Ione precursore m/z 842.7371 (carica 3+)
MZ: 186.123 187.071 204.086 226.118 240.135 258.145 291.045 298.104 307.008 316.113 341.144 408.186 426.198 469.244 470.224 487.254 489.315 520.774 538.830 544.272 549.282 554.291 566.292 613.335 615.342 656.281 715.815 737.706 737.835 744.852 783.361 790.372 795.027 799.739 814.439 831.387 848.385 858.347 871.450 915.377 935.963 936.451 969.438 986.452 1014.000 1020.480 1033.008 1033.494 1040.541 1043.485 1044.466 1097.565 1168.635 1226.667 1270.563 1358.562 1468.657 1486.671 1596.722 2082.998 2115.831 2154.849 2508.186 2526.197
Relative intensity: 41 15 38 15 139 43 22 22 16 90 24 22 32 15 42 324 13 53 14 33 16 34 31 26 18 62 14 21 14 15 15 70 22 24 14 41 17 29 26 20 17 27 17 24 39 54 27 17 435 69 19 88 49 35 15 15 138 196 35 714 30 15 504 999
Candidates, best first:
1. EGEKPDEK[+57.0215]ESGDKPEAQKPNEK - 15%
2. EGEKPDEKE[+57.0215]SGDKPEAQKPNEK - 10%
3. EGEKPDEKESGD[+57.0215]KPEAQKPNEK - 10%
4. other - 65%
Identified fragments (top candidate): b2 at 187.07, y2-H2O at 258.15, b3-H2O at 298.10, b3 at 316.11, internal PNE at 341.14, b4-H2O at 426.20, y4-H2O at 469.24, y4-NH3 at 470.22, y4 at 487.25, y9 2+ at 520.77, internal PEAQK at 554.29, y5 at 615.34, b6 at 656.28, y19 3+ at 737.71, b14-H2O 2+ at 783.36, y7 at 814.44, b15-NH3 2+ at 848.39, y15 2+ at 871.45, y16 2+ at 935.96, b18 2+ at 1020.48, y18-H2O 2+ at 1033.01, y18-NH3 2+ at 1033.49, y9 at 1040.54, y10 at 1168.64, b12 at 1358.56, b13-H2O at 1468.66, b13 at 1486.67, y18 at 2083.00, precursor at 2526.20

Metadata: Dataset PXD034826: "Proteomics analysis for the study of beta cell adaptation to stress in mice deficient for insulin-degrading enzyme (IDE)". Species: Mus musculus. The study asks how deficiency of insulin-degrading enzyme (IDE) affects protein homeostasis and the unfolded protein response in pancreatic beta cells. Islets from three IDE knockout and three wild-type non-obese diabetic (NOD) mice were compared by label-free proteomics, each sample injected three times. The sample: strain: NOD; material: pancreatic islets. Enzyme: trypsin. The mass spectrometer used for acquisition was timsTOF. Charge deconvolution was applied to those fragments whose charge was readable.